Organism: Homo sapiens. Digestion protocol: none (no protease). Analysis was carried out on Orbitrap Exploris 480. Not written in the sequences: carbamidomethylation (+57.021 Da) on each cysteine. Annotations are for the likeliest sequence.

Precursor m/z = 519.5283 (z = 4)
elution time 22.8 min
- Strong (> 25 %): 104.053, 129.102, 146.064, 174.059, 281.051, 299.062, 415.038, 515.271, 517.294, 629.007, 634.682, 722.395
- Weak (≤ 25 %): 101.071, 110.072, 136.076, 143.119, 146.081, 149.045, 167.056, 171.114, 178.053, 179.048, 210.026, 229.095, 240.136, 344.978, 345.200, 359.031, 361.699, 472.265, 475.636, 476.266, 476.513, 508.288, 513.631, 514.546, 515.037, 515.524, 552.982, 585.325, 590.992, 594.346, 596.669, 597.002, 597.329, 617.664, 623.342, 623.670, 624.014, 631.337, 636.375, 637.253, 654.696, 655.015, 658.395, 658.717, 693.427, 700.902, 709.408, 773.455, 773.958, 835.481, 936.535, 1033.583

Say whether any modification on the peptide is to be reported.
Yep: acetylation on the N-terminus.

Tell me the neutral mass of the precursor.
2074.084 Da, which is the difference m/z − 1.00728 multiplied by 4.

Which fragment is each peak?
722.40 = y(6), 361.70 = y(6)(2+), 835.48 = y(7), 936.54 = y(8), 1033.58 = y(9), 517.29 = y(9)(2+), 345.20 = y(9)(3+), 709.41 = y(12)(2+), 773.46 = y(13)(2+), 596.67 = y(15)(3+), 634.68 = y(16)(3+), 476.27 = y(16)(4+), 174.06 = b(1), 129.10 = y(1)-H2O, 508.29 = y(9)-H2O(2+), 636.38 = y(11)-H2O(2+), 146.06 = a(1), 515.27 = precursor-NH3(4+), 101.07 = imm(Q), 104.05 = imm(M), 476.51 = y(16)(4+) iso1, 515.52 = precursor-NH3(4+) iso1, 597.00 = y(15)(3+) iso1, 773.96 = y(13)(2+) iso1

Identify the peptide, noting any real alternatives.
[Acetyl]-MNNQKQQKPTLSGQRFK [firm, 99%]